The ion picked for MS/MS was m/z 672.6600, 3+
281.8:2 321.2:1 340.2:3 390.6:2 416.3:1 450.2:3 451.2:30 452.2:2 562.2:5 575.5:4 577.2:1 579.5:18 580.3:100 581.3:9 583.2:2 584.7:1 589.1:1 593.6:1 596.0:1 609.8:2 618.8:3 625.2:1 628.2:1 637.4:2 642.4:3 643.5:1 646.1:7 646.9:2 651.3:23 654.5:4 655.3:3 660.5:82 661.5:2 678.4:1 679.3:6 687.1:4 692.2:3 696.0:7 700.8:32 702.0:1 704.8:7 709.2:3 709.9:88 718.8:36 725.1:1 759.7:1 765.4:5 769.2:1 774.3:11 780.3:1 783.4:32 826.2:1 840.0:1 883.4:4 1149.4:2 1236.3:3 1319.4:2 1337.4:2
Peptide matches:
#1 SYSC[Carbamidomethyl]QVTHEGSTVEK[TMTpro] (prob. 0.99)
Calculated monoisotopic mass: 2014.9591 Da
Precursor mass error: -0.4 ppm
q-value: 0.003
Precursor neutral mass: 2014.958 Da
Peak identities: 580.3 [y2] | 709.9 [b13-H2O++] | 660.5 [b12-H2O++] | 718.8 [b13++] | 783.4 [b14++] | 451.2 [y1] | 774.3 [b14-H2O++] | 581.3 [y2 M+1] | 696.0 [y10++] | 646.1 [y9++] | 679.3 [y3] | 562.2 [y2-H2O] | 883.4 [y13++] | 575.5 [b10++] | 618.8 [b11++] | 340.2 [y3++] | 1236.3 [b11] | 452.2 [y1 M+1] | 609.8 [b11-H2O++] | 1149.4 [b10]

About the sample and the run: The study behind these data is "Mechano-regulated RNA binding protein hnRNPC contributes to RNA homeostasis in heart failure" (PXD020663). Sample source (organism): Homo sapiens. The enzyme used for digestion was trypsin. Instrument: Orbitrap Fusion Lumos, CID. Low-resolution MS/MS; allow 0.5 m/z on fragment masses.